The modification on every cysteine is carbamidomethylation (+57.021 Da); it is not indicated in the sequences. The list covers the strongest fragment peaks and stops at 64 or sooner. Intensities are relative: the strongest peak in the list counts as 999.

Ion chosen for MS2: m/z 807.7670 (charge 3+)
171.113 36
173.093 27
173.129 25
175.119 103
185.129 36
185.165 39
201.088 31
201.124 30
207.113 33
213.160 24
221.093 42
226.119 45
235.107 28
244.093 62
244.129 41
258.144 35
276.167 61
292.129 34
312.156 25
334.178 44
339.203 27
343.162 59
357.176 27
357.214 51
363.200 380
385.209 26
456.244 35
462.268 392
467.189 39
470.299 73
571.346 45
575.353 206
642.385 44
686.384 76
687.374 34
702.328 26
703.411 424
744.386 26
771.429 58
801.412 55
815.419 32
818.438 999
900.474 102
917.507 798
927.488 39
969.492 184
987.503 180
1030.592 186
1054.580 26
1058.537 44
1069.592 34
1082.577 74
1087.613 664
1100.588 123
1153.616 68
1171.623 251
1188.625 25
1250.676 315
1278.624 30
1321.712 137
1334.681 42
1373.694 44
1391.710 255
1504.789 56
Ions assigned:
175.119  y1
276.167  y2
363.200  y3
462.268  y4
575.353  y5
703.411  y6
818.438  y7
917.507  y8
1030.592  y9
1087.613  y10
1250.676  y11
1321.712  y12
244.129  b2
357.214  b3
470.299  b4
571.346  b5
642.385  b6
771.429  b7
900.474  b8
987.503  b9
1100.588  b10
1171.623  b11
1334.681  b12
1391.710  b13
1504.789  b14
686.384  y6-17
801.412  y7-17
226.119  b2-18
339.203  b3-18
969.492  b9-18
1082.577  b10-18
1373.694  b13-18
744.386  b14-17^2
171.113  int. GL
173.093  int. TA
173.129  int. SL-28
185.129  int. LA
185.165  int. LV-28
201.088  int. AE
201.124  int. SL
207.113  int. AY-28
213.160  int. LV
221.093  int. YG
235.107  int. AY
244.093  int. DQ
292.129  int. AYG
334.178  int. YGL
343.162  int. VDQ
357.176  int. DQI
385.209  int. GLVD
456.244  int. LVDQ
What it could be: {"DKILTAEESLAYGLVDQIVSTR": "99%"}
PTMs: none; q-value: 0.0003; Source protein: ATP-dependent Clp protease proteolytic subunit (clpP2, A0ABY3Z684); Residues: 200-221

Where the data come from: Species sampled: Streptomyces rimosus subsp. rimosus. Sample conditions: material: cells. Peptides were generated by digestion with trypsin. Data were collected on Q Exactive HF. The software merged each recognised isotope cluster into one peak at charge 1.